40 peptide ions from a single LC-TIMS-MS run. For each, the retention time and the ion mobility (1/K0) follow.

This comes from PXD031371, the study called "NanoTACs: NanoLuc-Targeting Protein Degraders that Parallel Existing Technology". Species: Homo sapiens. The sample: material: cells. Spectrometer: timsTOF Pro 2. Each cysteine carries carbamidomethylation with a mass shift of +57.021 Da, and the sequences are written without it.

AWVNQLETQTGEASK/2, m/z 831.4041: 66.5 min, 1/K0 1.037
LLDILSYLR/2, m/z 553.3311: 107.3 min, 1/K0 0.883
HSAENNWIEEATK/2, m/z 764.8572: 54.2 min, 1/K0 0.976
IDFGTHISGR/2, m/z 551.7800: 50.1 min, 1/K0 0.869
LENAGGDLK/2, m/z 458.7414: 33.3 min, 1/K0 0.785
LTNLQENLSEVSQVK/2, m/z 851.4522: 76.5 min, 1/K0 1.078
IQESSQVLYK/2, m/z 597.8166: 45.5 min, 1/K0 0.878
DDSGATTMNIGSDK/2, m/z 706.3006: 46.8 min, 1/K0 0.941
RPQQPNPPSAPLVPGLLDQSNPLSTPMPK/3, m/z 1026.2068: 96.3 min, 1/K0 1.031
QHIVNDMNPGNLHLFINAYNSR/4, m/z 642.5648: 89.1 min, 1/K0 0.860
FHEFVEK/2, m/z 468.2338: 38.1 min, 1/K0 0.806
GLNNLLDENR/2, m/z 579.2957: 63.8 min, 1/K0 0.872
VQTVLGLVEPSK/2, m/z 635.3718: 78.3 min, 1/K0 0.912
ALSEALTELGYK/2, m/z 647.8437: 82.8 min, 1/K0 0.923
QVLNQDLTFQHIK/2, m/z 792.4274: 66.3 min, 1/K0 1.047
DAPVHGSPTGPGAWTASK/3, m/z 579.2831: 51.3 min, 1/K0 0.792
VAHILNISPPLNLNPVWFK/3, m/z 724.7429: 106.5 min, 1/K0 0.886
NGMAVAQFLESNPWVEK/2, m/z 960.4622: 104.6 min, 1/K0 1.103
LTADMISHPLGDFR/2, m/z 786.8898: 82.6 min, 1/K0 1.012
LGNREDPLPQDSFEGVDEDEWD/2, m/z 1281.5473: 94.2 min, 1/K0 1.247
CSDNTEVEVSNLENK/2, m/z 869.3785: 55.0 min, 1/K0 1.039
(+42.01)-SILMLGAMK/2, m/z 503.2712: 75.2 min, 1/K0 0.818
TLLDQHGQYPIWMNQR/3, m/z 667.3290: 84.2 min, 1/K0 0.833
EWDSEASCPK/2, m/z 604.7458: 40.6 min, 1/K0 0.873
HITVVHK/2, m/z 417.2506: 43.6 min, 1/K0 0.830
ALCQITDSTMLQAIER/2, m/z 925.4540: 94.0 min, 1/K0 1.122
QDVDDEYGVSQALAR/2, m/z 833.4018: 69.5 min, 1/K0 1.009
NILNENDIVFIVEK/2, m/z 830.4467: 100.5 min, 1/K0 1.046
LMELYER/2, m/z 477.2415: 57.2 min, 1/K0 0.809
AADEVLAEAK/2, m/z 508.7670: 44.5 min, 1/K0 0.817
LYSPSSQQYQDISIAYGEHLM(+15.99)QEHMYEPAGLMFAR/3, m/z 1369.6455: 116.7 min, 1/K0 1.196
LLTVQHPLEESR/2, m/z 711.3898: 52.0 min, 1/K0 0.980
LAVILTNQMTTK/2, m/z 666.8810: 70.4 min, 1/K0 0.955
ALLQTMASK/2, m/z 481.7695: 49.4 min, 1/K0 0.807
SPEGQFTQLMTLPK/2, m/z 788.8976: 92.1 min, 1/K0 1.025
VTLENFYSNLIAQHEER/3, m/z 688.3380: 94.4 min, 1/K0 0.910
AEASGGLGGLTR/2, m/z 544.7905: 45.5 min, 1/K0 0.840
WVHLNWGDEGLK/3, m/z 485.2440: 81.4 min, 1/K0 0.765
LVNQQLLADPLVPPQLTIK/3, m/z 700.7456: 103.8 min, 1/K0 0.931
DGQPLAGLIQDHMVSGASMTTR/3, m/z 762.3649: 91.6 min, 1/K0 0.922